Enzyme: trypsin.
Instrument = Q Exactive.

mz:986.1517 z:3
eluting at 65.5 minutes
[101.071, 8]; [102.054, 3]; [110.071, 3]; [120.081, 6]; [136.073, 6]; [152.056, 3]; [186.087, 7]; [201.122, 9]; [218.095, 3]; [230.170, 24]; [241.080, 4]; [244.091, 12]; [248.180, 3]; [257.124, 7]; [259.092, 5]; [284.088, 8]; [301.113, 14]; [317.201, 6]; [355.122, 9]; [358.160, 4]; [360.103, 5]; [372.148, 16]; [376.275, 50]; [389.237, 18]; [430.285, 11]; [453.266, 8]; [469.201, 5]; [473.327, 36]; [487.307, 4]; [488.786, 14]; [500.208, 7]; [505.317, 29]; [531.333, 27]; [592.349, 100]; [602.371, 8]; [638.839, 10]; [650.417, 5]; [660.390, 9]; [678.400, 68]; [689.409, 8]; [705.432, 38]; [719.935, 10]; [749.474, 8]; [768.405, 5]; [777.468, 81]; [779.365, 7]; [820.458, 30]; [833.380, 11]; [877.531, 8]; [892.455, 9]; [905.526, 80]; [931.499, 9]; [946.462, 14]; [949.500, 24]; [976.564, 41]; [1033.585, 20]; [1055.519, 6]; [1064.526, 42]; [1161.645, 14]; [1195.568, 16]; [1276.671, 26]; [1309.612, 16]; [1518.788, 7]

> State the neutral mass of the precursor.
The m/z less the proton mass (1.00728), all multiplied by 3, is 2955.433 Da.

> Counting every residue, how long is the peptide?
A total of 22 residues.

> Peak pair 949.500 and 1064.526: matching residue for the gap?
The step is 115.026; aspartate (D) has residue mass 115.027 and matches it.

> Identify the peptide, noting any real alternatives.
[+229.1629]-SLTFVQAGQDLEENMDEDISEK[+229.1629] (99%)

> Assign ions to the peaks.
592.349	y3
777.468	b5
905.526	b6
678.400	b4
376.275	y1
1064.526	y7
976.564	b7
705.432	y4
820.458	y5
505.317	y2
531.333	b3
1276.671	b10
949.500	y6
230.170	cleaved tag
1033.585	b8
1309.612	y9
372.148	internal AGQD
1195.568	y8
301.113	internal GQD
1161.645	b9
244.091	internal QD
430.285	b2
931.499	y6-H2O
201.122	internal IS
660.390	b4-H2O
749.474	a5
101.071	Imm-Q
877.531	a6
257.124	internal QAG
1518.788	b12
186.087	internal GQ
120.081	Imm-F
317.201	b1
360.103	internal DED
259.092	internal EE
241.080	internal EE-H2O
358.160	internal DLE
487.307	y2-H2O
102.054	Imm-E

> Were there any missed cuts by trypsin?
No missed cleavages.

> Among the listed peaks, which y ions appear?
y1, y2, y3, y4, y5, y6, y7, y8 and y9.

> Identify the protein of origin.
NudC domain-containing protein 1 (NUDCD1, Q96RS6), residues 251 to 272.

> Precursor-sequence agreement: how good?
m/z (calc) = 986.1548; error = -3.1 ppm.